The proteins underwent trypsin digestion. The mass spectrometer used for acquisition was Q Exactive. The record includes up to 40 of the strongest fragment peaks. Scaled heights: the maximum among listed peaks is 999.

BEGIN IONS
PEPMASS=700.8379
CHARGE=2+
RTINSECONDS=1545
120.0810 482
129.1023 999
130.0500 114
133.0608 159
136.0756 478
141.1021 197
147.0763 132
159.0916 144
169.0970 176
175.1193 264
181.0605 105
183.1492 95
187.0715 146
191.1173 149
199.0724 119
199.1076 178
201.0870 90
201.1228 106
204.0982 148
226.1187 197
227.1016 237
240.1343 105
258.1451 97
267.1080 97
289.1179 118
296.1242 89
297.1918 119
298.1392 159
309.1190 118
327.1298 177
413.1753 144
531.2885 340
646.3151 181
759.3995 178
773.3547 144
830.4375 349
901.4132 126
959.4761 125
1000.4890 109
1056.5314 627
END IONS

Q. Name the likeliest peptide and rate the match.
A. ESQPEALDNLER
Posterior probability: 0.99

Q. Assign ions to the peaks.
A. 175.1193 y1; 531.2885 y4; 646.3151 y5; 759.3995 y6; 830.4375 y7; 959.4761 y8; 1056.5314 y9; 199.0724 b2-H2O; 327.1298 b3-H2O; 298.1392 PEA internal